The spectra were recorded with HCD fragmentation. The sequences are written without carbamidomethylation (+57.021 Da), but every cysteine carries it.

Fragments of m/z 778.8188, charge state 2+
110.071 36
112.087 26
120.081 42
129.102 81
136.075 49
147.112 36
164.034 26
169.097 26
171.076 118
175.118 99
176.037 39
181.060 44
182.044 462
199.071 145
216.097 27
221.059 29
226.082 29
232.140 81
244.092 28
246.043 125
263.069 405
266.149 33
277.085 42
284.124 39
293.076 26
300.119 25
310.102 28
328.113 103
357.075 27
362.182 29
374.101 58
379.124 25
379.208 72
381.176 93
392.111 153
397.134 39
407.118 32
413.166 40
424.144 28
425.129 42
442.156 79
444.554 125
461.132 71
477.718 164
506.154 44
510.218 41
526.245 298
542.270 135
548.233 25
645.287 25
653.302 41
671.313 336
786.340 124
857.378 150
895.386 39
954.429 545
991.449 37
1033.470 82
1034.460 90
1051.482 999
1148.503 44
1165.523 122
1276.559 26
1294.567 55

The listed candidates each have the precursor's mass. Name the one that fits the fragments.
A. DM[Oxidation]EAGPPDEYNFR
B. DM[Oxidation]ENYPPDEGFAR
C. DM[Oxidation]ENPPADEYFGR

Best fit: C

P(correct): 0.99
Assignments: 1051.482 y9+ | 954.429 y8+ | 263.069 b2+ | 671.313 y5+ | 526.245 y9++ | 477.718 y8++ | 392.111 b3+ | 857.378 y7+ | 199.071 b2-CH4SO+ | 542.270 y4+ | 786.340 y6+ | 1165.523 y10+ | 328.113 b3-CH4SO+ | 175.118 y1+ | 381.176 PPAD internal | 1034.460 y9-NH3+ | 1033.470 y9-H2O+ | 232.140 y2+ | 442.156 b4-CH4SO+ | 379.208 y3+ | 374.101 b3-H2O+ | 1294.567 y11+ | 136.075 imm(Y) | 1148.503 y10-NH3+ | 506.154 b4+ | 120.081 imm(F) | 277.085 M[Oxidation]E internal | 510.218 PPADE internal | 653.302 y5-H2O+ | 413.166 PADE internal | 284.124 PAD internal | 266.149 PPA internal | 362.182 y3-NH3+ | 226.082 EN-H2O internal | 244.092 EN internal | 216.097 EN-CO internal | 169.097 PA internal | 1276.559 y11-H2O+ | 112.087 imm(R-NH3)